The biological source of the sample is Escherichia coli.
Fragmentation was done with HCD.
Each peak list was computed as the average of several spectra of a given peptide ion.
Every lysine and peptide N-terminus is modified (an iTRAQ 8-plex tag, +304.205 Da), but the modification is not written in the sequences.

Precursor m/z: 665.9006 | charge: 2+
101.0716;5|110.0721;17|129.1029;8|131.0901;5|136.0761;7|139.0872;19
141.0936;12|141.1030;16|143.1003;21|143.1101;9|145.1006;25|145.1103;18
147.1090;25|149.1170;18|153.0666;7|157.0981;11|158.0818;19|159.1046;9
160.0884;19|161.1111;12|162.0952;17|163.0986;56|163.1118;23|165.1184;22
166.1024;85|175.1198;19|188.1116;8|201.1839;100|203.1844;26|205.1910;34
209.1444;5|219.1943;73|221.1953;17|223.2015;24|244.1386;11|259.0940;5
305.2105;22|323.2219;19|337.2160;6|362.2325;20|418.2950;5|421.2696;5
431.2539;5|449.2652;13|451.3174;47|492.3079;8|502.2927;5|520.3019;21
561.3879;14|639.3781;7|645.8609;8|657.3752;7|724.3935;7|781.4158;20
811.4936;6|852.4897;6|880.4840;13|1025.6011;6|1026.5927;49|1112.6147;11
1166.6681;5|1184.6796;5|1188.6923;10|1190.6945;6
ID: GSAFGGVK [99%]
Mods: only the fixed ones
Formula: C46[13C]14H99N15[15N]2O16
Theoretical neutral mass: 1329.7866 Da
Matched intensity: 18%
Bonds covered: 6 of 7
Protein: S-(hydroxymethyl)glutathione dehydrogenase (frmA, P25437)
Peak identities: {"305.2105": "intact tag", "362.2325": "b1", "421.2696": "a2", "431.2539": "b2-H2O", "449.2652": "b2", "451.3174": "y1", "492.3079": "a3", "502.2927": "b3-H2O", "520.3019": "b3", "657.3752": "precursor-NH3++", "724.3935": "b5", "781.4158": "b6", "811.4936": "y5", "852.4897": "a7", "880.4840": "b7"}